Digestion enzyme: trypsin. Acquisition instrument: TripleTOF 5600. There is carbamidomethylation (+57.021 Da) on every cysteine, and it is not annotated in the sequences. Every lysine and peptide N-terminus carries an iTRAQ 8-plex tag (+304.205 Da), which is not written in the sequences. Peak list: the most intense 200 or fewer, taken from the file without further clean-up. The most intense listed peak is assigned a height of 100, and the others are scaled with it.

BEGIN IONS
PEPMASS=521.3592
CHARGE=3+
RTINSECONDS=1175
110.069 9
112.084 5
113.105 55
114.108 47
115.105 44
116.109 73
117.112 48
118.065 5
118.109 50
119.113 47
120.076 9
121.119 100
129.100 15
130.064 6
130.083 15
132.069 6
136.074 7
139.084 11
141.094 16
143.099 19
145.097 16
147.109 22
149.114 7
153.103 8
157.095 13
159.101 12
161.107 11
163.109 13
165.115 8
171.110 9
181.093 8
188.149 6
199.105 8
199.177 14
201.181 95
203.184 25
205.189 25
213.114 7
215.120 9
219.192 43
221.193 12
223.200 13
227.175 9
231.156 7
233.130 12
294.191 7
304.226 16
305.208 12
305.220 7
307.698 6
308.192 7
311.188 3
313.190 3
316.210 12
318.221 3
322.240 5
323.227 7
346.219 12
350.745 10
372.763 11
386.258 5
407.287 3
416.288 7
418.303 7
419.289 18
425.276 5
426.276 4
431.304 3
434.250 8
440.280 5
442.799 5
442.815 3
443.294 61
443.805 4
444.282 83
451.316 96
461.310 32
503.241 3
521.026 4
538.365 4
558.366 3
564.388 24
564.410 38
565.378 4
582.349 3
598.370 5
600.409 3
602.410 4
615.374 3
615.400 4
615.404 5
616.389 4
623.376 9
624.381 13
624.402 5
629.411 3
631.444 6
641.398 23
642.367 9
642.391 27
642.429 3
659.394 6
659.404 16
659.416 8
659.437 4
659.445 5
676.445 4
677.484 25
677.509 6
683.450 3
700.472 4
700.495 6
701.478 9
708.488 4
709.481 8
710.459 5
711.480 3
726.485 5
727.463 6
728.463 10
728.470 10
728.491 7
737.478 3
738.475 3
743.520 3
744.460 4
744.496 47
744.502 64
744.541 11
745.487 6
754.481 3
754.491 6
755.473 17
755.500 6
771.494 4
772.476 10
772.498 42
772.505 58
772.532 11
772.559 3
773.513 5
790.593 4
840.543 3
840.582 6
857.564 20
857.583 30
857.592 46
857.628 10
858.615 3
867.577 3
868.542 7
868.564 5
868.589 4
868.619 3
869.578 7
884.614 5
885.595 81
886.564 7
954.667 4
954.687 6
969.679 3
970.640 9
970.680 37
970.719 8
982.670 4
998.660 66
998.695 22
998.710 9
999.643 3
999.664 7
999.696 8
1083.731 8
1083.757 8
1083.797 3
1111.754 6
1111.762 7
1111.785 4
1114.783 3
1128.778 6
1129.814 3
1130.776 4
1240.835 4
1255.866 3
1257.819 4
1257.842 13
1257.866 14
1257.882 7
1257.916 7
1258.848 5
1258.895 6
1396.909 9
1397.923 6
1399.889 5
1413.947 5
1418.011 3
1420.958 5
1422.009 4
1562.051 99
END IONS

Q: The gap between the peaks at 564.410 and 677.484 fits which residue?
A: The spacing of 113.074 matches leucine or isoleucine (L/I), whose residue mass is 113.084.

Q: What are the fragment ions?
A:
451.32	y1
564.41	y2
677.48	y3
461.31	b1
231.16	b1^2+
558.37	b2
659.42	b3
772.50	b4
885.60	b5
443.29	b5^2+
998.66	b6
1111.76	b7
772.56	y4-H2O
1083.76	y7-H2O
641.40	b3-H2O
642.39	b3-NH3
754.49	b4-H2O
755.47	b4-NH3
867.58	b5-H2O
868.54	b5-NH3
744.50	a4
857.58	a5
1562.05	precursor
425.28	int. PTLI
113.11	reporter
114.11	reporter
115.11	reporter
116.11	reporter
117.11	reporter
118.11	reporter
119.11	reporter
121.12	reporter
755.50	b4-H2O isotope

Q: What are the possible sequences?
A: RPTLILIK, probability 99%

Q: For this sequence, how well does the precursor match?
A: The calculated m/z is 521.3586, so the error is +1.1 ppm.

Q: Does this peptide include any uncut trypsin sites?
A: No site was missed.

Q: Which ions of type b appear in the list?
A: b1, b2, b3, b4, b5, b6 and b7.